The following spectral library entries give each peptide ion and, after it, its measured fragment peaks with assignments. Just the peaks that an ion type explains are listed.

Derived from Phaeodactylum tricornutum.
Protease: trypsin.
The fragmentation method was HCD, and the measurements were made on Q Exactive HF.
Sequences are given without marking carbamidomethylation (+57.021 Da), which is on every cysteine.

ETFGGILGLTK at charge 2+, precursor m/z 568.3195
120.0810|100.0 "imm. F"
221.1283|15.1 "internal TF-28"
758.4796|13.0 "y8"
129.1020|12.5 "y1-18"
418.2666|11.5 "y4"
531.3484|10.0 "y5"
213.0867|9.8 "b2-18"
248.1601|8.3 "y2"
147.1125|7.8 "y1"
171.1124|6.6 "internal GI"
701.4511|6.4 "y7"
102.0554|6.3 "a1"
905.5400|5.8 "y9"
249.1226|5.4 "internal TF"
130.0863|3.3 "y1-17"
203.1021|3.1 "a2"
143.1175|2.9 "internal GI-28"
228.1339|2.4 "internal GGI"
474.1937|2.1 "b5-18"
177.1024|2.0 "internal FG-28"
284.1974|2.0 "internal GIL"
230.1480|1.9 "y2-18"
205.0965|1.9 "internal FG"
417.1738|1.7 "b4-18"
Estimated probability: 0.99

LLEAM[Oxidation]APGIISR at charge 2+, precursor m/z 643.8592
227.1753|100.0 "b2"
199.1801|99.8 "a2"
175.1189|55.6 "y1"
996.5451|51.4 "y10-64"
867.5057|45.0 "y9-64"
713.4296|44.6 "y7"
1060.5471|18.7 "y10"
375.2354|17.5 "y3"
635.3477|11.4 "prec-17^2"
931.4985|9.9 "y9"
102.0553|9.8 "imm. E"
245.1263|9.8 "y2-17"
262.1491|9.6 "y2"
Estimated probability: 0.99

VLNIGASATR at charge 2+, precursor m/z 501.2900
185.1645|100.0 "a2"
562.2934|69.0 "y6"
789.4221|42.3 "y8"
213.1596|28.5 "b2"
175.1203|19.1 "y1"
675.3801|18.4 "y7"
327.2015|18.0 "b3"
772.3893|8.0 "y8-17"
434.2334|7.3 "y4"
341.2182|4.6 "internal LNI"
158.0923|4.5 "y1-17"
259.1390|4.3 "y2-17"
230.1139|3.6 "internal ASA"
Estimated probability: 0.99

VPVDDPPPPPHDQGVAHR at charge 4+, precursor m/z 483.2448
175.1190|100.0 "y1"
557.2814|98.5 "y10^2"
526.2492|75.3 "b5"
460.2283|54.0 "y8^2"
427.1811|52.6 "internal PVDD"
650.3294|49.1 "y6-17"
110.0714|46.8 "imm. H"
508.7542|42.3 "y9^2"
169.1335|41.3 "a2"
667.3624|37.2 "y6"
782.3916|36.3 "y7"
1016.4976|35.9 "y9"
605.8067|33.6 "y11^2"
623.3032|31.9 "b6"
197.1281|28.5 "b2"
522.2769|25.6 "y5-17"
524.2337|24.3 "internal PVDDP"
539.3024|18.6 "y5"
919.4478|18.2 "y8"
1113.5432|17.9 "y10"
508.2390|17.6 "b5-18"
101.0711|16.1 "imm. Q"
Estimated probability: 0.99